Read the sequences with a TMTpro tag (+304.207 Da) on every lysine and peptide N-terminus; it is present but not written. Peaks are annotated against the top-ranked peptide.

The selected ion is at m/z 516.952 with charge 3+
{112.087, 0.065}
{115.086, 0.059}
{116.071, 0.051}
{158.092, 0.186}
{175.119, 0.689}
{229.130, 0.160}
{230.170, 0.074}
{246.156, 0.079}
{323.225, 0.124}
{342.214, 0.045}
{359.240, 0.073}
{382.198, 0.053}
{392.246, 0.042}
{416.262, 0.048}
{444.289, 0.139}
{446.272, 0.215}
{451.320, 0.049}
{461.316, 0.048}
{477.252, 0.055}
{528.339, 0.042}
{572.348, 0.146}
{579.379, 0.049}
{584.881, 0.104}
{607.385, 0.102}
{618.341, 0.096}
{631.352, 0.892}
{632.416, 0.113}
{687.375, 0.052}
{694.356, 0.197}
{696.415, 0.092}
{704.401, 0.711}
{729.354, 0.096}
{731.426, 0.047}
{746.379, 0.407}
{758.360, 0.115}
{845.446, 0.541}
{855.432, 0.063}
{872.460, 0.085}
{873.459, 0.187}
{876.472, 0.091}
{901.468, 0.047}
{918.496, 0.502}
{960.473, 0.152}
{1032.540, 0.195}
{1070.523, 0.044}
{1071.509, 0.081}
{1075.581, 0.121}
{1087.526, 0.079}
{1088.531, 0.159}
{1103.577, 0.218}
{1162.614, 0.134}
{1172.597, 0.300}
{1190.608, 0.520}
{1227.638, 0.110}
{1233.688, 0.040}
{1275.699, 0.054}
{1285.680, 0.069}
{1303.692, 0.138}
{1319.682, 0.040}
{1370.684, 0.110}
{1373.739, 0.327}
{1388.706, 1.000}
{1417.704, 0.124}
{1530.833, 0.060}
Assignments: 175.119 (y1); 246.156 (y2); 359.240 (y3); 446.272 (y4); 631.352 (y6); 746.379 (y7); 845.446 (y8); 960.473 (y9); 1088.531 (y10); 461.316 (b1); 704.401 (b3); 918.496 (b5); 1032.540 (b6); 1103.577 (b7); 1190.608 (b8); 1303.692 (b9); 158.092 (y1-17); 229.130 (y2-17); 342.214 (y3-17); 729.354 (y7-17); 1070.523 (y10-18); 1071.509 (y10-17); 572.348 (b2-17); 687.375 (b3-17); 901.468 (b5-17); 1172.597 (b8-18); 1285.680 (b9-18); 1075.581 (a7); 1162.614 (a8); 1275.699 (a9); 112.087 (Imm-R-17)
Top hit: RQDVDNASLAR
ID confidence: 99%
Alternative assignments: none close
Mods: only the fixed ones
Elemental formula: C57[13C]7H110N20[15N]2O22
Calculated monoisotopic mass: 1547.8341 Da
Explained intensity: 64%
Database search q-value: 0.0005
Taxon: Mus musculus
Precursor neutral mass: 1547.834 Da
Cleavage: one end was not made by the enzyme

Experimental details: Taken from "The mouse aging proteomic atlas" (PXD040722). The sample analysed here came from Mus musculus. Recorded for this sample: strain: C57BL/6J; genotype: wild type; mixed in run: ages 6, 15, 24 and 30 months. Digestion was done with trypsin. Spectra from Orbitrap Fusion Lumos.